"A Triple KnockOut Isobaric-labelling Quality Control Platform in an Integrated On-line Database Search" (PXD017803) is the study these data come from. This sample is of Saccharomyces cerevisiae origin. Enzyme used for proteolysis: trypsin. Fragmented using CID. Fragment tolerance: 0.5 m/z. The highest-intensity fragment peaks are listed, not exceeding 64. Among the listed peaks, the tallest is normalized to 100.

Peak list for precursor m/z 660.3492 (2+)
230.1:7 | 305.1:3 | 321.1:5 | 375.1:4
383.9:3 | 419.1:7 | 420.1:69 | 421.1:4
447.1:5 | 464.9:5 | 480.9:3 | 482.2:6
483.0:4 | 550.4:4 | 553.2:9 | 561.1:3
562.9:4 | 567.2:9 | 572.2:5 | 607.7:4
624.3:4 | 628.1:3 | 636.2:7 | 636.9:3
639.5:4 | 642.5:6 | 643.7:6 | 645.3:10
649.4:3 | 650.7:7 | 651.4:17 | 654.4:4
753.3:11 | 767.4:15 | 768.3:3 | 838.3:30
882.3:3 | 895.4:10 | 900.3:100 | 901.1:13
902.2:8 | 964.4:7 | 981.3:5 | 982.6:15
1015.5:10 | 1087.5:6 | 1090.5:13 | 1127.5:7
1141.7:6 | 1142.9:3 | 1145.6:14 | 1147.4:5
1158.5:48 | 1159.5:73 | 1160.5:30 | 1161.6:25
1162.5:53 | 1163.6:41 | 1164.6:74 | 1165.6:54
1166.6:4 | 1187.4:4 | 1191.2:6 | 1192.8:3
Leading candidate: (+304.21)-DFSLAGSYR, 99%
Modified residues: an iTRAQ 8-plex tag on the N-terminus | Formula: C52[13C]7H90N15[15N]O18 | Monoisotopic mass: 1318.6824 Da | Organism: Saccharomyces cerevisiae | Order not shown by the fragments: none
Ions assigned:
y4: 482.2
y5: 553.2
y7: 753.3
y8: 900.3
b1: 420.1
b2: 567.2
b3: 654.4
b4: 767.4
b5: 838.3
b6: 895.4
b7: 982.6
b8: 1145.6
y2-NH3: 321.1
y8-H2O: 882.3
b3-H2O: 636.2
b7-H2O: 964.4
b8-H2O: 1127.5
precursor-H2O^2: 651.4
b1 13C: 421.1
b4 13C: 768.3